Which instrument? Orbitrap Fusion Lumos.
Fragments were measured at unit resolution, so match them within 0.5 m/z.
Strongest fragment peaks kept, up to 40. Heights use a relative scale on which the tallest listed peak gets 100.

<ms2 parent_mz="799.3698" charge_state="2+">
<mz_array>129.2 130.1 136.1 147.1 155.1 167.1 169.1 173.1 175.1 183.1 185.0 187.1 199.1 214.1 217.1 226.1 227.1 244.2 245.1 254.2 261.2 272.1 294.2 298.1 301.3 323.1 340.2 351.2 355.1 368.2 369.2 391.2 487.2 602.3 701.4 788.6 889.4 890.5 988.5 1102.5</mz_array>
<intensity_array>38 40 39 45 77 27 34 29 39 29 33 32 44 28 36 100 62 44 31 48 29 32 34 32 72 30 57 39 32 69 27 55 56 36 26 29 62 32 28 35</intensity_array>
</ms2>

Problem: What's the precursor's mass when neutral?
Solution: Evaluating 2 × (m/z − 1.00728) gives 1596.725 Da.

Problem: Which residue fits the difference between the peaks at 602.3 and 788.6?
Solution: The gap equals 186.3 and corresponds to tryptophan (W), which has a residue mass of 186.1.

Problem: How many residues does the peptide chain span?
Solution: Residue count: 15.

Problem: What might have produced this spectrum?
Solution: {"[Ammonia-loss]-QMPGVNVTWDGEGPK": "firm, 99%"}

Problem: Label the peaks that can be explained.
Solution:
- y2-H2O or b2-NH3, 226.1
- y3, 301.3
- y8, 889.4
- b3, 340.2
- y5, 487.2
- y1, 147.1
- y2, 244.2
- y1-H2O, 129.2
- y6, 602.3
- y10, 1102.5
- y8 isotope, 890.5
- b3-NH3, 323.1
- y7, 788.6
- y9, 988.5

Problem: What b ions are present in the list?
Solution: b3.

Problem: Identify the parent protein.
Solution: Pyruvate dehydrogenase protein X component, mitochondrial (Pdhx, Q8BKZ9), residues 342 to 356.

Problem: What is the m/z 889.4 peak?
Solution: The m/z 889.4 peak is y8, meaning the last 8 residues (TWDGEGPK), charge 1+.